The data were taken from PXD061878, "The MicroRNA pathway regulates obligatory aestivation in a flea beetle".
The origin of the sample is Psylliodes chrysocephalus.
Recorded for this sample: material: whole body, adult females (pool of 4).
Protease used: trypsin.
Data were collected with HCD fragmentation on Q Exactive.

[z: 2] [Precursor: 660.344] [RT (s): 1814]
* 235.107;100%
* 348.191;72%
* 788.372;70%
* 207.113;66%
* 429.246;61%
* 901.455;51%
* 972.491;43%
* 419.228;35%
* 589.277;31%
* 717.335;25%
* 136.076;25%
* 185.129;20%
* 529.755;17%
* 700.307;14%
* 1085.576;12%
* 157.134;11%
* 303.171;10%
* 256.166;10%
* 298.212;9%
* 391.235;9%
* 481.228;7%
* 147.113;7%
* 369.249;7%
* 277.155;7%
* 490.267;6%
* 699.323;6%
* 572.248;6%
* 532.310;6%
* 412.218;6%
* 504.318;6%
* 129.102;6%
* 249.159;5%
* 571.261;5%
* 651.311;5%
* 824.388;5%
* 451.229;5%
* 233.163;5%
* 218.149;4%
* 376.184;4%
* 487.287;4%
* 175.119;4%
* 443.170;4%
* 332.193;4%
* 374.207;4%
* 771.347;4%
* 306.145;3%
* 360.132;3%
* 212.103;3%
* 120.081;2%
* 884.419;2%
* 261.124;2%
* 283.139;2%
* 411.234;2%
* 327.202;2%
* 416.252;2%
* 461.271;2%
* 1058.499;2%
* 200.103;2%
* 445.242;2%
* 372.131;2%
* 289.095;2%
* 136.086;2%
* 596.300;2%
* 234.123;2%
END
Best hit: AYLALAQC(+57.02)PNAK [0.99]
Modifications: carbamidomethylation on C8 | Calculated mass: 1318.6704 Da | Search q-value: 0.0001
Matched peaks:
235.107  b(2)
348.191  b(3)
788.372  y(7)
207.113  a(2)
429.246  y(4)
901.455  y(8)
972.491  y(9)
419.228  b(4)
589.277  y(5)
717.335  y(6)
136.076  imm Y
185.129  internal LA
700.307  y(6)-NH3
1085.576  y(10)
157.134  internal LA-CO
256.166  internal ALA
298.212  internal LAL
391.235  a(4)
147.113  y(1)
369.249  internal LALA
277.155  internal YL
572.248  y(5)-NH3
532.310  b(5)
412.218  y(4)-NH3
504.318  a(5)
129.102  y(1)-H2O
249.159  internal YL-CO
451.229  y(8)++
218.149  y(2)
443.170  internal C(+57.02)PNA
332.193  y(3)
771.347  y(7)-NH3
360.132  internal AQC(+57.02)
212.103  internal PN
283.139  internal PNA
411.234  y(4)-H2O
200.103  internal AQ
372.131  internal C(+57.02)PN
289.095  internal QC(+57.02)